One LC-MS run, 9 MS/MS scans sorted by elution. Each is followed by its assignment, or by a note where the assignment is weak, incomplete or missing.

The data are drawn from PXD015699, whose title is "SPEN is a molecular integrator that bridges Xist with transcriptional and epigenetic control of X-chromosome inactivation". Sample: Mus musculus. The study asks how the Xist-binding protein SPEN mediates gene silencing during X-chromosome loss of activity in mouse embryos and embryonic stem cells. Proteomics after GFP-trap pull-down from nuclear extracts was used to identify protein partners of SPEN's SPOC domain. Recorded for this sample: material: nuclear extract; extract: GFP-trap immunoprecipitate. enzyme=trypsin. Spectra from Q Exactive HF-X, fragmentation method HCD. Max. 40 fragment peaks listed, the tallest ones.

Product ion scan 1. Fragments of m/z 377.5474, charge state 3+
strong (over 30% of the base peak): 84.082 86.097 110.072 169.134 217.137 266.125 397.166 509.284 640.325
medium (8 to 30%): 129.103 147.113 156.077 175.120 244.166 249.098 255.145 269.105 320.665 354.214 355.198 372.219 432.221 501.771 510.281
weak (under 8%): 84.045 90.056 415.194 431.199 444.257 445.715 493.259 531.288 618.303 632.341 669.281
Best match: KDRVTVQER, very likely
Modifications: none | Mass error: +0.0 ppm | Residues the ladder does not order: R3-V4, Q7-E8
Fragment ions: 175.120: y1 +R, 432.221: y3 +QE, 531.288: y4 +V, 632.341: y5 +T, 444.257: y7++ +RV, 501.771: y8++ +D, 415.194: y3-NH3, 493.259: y8-NH3++, 84.045: Imm-E-H2O, 84.082: Imm-K-NH3

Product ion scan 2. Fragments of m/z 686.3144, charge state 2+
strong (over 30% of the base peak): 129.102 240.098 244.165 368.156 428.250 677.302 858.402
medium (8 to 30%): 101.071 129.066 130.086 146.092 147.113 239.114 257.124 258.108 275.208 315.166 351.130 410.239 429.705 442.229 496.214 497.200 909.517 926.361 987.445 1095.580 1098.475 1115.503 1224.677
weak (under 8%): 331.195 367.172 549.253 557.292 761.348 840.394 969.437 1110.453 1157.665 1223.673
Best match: QQQEPTCEPSPK, near certain
Modifications: none | Mass error: +0.4 ppm | Residues the ladder does not order: T6-C7
Fragment ions: 147.113: y1 +K, 244.165: y2 +P, 331.195: y3 +S, 428.250: y4 +P, 557.292: y5 +E, 761.348: y7 +TC, 858.402: y8 +P, 429.705: y8++, 987.445: y9 +E, 1115.503: y10 +Q, 257.124: b2 +QQ, 129.102: y1-H2O, 130.086: y1-NH3, 410.239: y4-H2O, 840.394: y8-H2O, 969.437: y9-H2O, 1098.475: y10-NH3, 549.253: y10-H2O++, 239.114: b2-H2O, 240.098: b2-NH3, 367.172: b3-H2O, 368.156: b3-NH3, 496.214: b4-H2O, 497.200: b4-NH3, 926.361: b8-H2O, 1110.453: b10-H2O, 101.071: a1, 677.302: precursor-H2O++, 258.108: internal-QE

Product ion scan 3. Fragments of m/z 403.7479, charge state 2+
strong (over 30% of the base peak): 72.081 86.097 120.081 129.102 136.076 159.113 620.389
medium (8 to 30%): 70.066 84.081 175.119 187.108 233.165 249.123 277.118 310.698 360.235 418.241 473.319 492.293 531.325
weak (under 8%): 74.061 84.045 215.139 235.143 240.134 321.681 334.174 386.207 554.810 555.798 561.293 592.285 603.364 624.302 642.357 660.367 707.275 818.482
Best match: SVFIGRK, toss-up
Fragment ions: 360.235: y3 +GRK, 473.319: y4 +I, 620.389: y5 +F, 310.698: y5++, 187.108: b2 +SV, 334.174: b3 +F, 129.102: y1-H2O, 603.364: y5-NH3, 159.113: a2, 72.081: Imm-V, 84.081: Imm-K-NH3, 86.097: Imm-L/I, 120.081: Imm-F

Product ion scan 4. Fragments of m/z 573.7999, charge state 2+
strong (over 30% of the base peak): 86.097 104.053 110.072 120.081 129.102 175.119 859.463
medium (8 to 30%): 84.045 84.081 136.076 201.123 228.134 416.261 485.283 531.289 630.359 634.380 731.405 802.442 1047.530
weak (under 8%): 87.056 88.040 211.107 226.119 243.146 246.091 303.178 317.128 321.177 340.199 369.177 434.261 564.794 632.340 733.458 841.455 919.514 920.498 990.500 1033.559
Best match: VGMGATVDIQR, near certain
Modifications: none | Mass error: -0.9 ppm | Residues the ladder does not order: none
Fragment ions: 175.119: y1 +R, 303.178: y2 +Q, 416.261: y3 +I, 531.289: y4 +D, 630.359: y5 +V, 731.405: y6 +T, 802.442: y7 +A, 859.463: y8 +G, 990.500: y9 +M, 1047.530: y10 +G, 841.455: y8-H2O, 129.102: a2, 564.794: precursor-H2O++, 201.123: internal-TV, 246.091: internal-GMG, 317.128: internal-GMGA, 84.045: Imm-Q-NH3, 86.097: Imm-L/I, 88.040: Imm-D, 104.053: Imm-M
Likely also present: INGEVSIISSK (2+, m/z 573.82): 228.134: b2, 321.177: y3, 434.261: y4, 634.380: y6, 919.514: y9, 1033.559: y10

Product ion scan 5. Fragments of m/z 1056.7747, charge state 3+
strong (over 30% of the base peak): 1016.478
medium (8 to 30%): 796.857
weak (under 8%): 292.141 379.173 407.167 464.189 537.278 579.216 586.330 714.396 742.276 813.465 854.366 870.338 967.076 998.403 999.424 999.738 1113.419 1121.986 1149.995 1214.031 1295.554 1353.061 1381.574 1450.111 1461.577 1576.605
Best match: DGPHGDYQGGEGPGHDFRGGDFSSSDFQSR, very likely
Modifications: none | Mass error: +1.0 ppm | Residues the ladder does not order: D1-G2, G9-E11, G12-H15, F17-D26, F27-R30
Fragment ions: 537.278: y4, 796.857: y14++, 854.366: y15++ +D, 1149.995: y22++, 1295.554: y24++ +YQ, 1353.061: y25++ +D, 1381.574: y26++ +G, 1450.111: y27++ +H, 967.076: y27+++, 999.424: y28+++ +P, 407.167: b4, 464.189: b5 +G, 579.216: b6 +D, 742.276: b7 +Y, 870.338: b8 +Q, 1113.419: b11 +GGE, 1461.577: b15, 1576.605: b16 +D, 379.173: a4, 292.141: internal-GPH

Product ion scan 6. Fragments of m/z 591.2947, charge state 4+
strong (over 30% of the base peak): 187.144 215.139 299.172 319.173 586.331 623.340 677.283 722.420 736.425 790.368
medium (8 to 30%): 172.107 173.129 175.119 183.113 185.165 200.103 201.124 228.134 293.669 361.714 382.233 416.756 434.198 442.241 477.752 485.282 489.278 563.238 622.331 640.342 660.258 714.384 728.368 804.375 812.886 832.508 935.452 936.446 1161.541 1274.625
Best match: QAVINGPNVHPGASMVINEDGSR, very likely
Modifications: none | Mass error: +0.1 ppm | Residues the ladder does not order: Q1-A2, I4-V16, G21-S22
Fragment ions: 175.119: y1 +R, 319.173: y3 +GS, 434.198: y4 +D, 563.238: y5 +E, 677.283: y6 +N, 790.368: y7 +I, 200.103: b2 +QA, 299.172: b3 +V, 660.258: y6-NH3, 728.368: b15-H2O++, 172.107: a2

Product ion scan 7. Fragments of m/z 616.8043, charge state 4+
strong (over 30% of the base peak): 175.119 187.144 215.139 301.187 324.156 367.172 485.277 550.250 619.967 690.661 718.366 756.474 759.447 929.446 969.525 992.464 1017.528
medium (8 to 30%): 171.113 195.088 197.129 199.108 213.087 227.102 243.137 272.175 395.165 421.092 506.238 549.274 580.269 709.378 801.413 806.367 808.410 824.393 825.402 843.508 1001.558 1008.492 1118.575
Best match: QQPPEPEWIGDGEGTSPADKVVK, very likely
Modifications: none | Mass error: -1.5 ppm | Residues the ladder does not order: Q1-E5, P6-E7, I9-E13, G14-T15, P17-K23
Fragment ions: 756.474: y7, 843.508: y8 +S, 1001.558: y10 +GT, 580.269: b5, 806.367: b7 +PE, 992.464: b8 +W

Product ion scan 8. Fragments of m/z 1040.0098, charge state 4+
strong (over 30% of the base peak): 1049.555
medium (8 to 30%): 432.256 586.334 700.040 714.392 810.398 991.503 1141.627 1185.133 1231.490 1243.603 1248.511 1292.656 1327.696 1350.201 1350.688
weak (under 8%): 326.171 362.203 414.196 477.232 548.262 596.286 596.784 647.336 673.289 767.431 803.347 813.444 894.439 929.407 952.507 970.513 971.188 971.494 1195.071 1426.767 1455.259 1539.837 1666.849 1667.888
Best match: QNSHFSTMEWPIDGGTSLAPPPPQRDLLLTGHEDGTVR, toss-up
Fragment ions: 432.256: y4, 952.507: y17++, 1049.555: y19++ +PP, 700.040: y19+++, 1141.627: y21++ +LA, 1185.133: y22++ +S, 1350.201: y26++, 1455.259: y28++ +PI, 970.513: y28+++, 1248.511: b10, 673.289: b11++ +P, 477.232: y9-H2O++, 647.336: y12-NH3++, 1231.490: b10-NH3, 929.407: b17-H2O++, 326.171: internal-PID

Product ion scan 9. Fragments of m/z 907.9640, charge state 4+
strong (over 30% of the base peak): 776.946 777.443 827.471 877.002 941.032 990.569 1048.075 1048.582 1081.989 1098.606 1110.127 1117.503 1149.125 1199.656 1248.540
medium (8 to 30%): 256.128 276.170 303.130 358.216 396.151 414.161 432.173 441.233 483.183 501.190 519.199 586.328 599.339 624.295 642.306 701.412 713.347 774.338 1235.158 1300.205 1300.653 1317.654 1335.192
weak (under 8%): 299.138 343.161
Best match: GSASESPSASVAEATTTDVQVTPTALLQLDREQIR, very likely
Modifications: none | Mass error: +1.1 ppm | Residues the ladder does not order: G1-S4, P7-A9, S10-V11, A12-E13, P23-D30, R31-R35
Fragment ions: 701.412: y5, 776.946: y13++, 827.471: y14++ +T, 877.002: y15++ +V, 941.032: y16++ +Q, 990.569: y17++ +V, 1048.075: y18++ +D, 1098.606: y19++ +T, 1149.125: y20++ +T, 1199.656: y21++ +T, 1235.158: y22++ +A, 1335.192: y24++ +AE, 303.130: b4, 432.173: b5 +E, 519.199: b6 +S, 774.338: b9 +PSA, 414.161: b5-H2O, 501.190: b6-H2O, 256.128: internal-PSA, 343.161: internal-DVQ, 777.443: y13++ 13C, 1048.582: y18++ 13C